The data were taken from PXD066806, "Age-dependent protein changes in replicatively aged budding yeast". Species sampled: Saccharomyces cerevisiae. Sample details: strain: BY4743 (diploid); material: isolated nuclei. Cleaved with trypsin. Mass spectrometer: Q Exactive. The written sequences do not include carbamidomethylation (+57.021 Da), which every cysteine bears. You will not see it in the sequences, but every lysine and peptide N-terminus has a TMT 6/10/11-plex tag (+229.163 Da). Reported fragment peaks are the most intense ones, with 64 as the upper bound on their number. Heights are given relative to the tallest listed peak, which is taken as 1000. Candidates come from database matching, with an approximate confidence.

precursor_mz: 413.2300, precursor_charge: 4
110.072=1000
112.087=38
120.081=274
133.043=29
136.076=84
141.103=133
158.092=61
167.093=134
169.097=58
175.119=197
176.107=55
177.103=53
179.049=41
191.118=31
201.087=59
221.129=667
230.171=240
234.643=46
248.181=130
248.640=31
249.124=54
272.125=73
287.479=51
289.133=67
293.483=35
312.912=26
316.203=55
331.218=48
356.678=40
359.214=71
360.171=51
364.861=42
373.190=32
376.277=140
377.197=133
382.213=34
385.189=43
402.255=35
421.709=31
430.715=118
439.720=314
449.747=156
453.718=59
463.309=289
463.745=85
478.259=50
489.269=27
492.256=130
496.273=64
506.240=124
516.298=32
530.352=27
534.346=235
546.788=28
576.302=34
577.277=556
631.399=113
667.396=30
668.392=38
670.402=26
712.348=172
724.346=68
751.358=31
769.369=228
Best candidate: EHTDGHIPASK
Conf.: 0.99
Modified residues: only the fixed ones
Calculated mass: 1648.8939 Da
Explained intensity: 39%
Cleavages seen: 9 of 10
From protein: Single-stranded nucleic acid-binding protein (SBP1, P10080)
Location: 73-83
Protein's organism: Saccharomyces cerevisiae
Observed mass: 1648.891 Da
Order not fixed by the main ion series: T3-D4
Marked peaks: imm. H 110.072 | intact tag 230.171 | b2(2+) 248.640 | y4(2+) 316.203 | a1 331.218 | b4(2+) 356.678 | b1 359.214 | y1 376.277 | b5(2+) 385.189 | b6(2+) 453.718 | y2 463.309 | b2-H2O 478.259 | b2 496.273 | y3 534.346 | y4 631.399 | b4 712.348 | b5-H2O 751.358 | b5 769.369